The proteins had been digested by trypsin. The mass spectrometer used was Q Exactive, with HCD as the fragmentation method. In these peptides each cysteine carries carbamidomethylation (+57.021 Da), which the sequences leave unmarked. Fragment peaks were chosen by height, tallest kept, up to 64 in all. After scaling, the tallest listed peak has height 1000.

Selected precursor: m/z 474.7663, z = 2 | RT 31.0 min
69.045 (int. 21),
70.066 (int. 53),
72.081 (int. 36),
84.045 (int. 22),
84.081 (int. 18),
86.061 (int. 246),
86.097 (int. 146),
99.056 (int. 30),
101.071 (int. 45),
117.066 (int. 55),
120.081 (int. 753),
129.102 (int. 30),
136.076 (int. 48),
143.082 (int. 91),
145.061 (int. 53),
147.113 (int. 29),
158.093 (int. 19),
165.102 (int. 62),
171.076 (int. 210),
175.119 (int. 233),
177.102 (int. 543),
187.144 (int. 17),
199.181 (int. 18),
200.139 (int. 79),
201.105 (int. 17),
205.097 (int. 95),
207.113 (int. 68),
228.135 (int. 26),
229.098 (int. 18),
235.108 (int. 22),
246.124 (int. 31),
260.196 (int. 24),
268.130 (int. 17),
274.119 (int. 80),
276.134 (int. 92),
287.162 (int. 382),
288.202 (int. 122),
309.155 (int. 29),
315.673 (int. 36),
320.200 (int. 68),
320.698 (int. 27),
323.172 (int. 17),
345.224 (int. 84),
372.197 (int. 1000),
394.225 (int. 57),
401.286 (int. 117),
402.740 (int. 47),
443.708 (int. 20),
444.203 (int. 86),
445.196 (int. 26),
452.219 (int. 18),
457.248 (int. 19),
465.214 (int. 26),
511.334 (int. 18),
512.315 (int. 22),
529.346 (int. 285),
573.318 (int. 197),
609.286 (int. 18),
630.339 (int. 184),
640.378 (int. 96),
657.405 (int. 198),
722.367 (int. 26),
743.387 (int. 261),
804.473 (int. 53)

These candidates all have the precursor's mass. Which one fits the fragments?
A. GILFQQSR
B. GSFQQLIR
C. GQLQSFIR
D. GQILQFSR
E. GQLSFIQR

GSFQQLIR, choice B. b and y ions that find a matching peak: 1 for A, 8 for B, 2 for C, 1 for D and 1 for E.

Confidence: near certain
Assigned peaks: 84.045 (imm Q-NH3); 86.097 (imm L/I); 101.071 (imm Q); 117.066 (a2); 120.081 (imm F); 145.061 (b2); 158.093 (y1-NH3); 175.119 (y1); 274.119 (b3-H2O); 288.202 (y2); 394.225 (y6-NH3++); 401.286 (y3); 402.740 (y6++); 511.334 (y4-H2O); 512.315 (y4-NH3); 529.346 (y4); 640.378 (y5-NH3); 657.405 (y5); 804.473 (y6)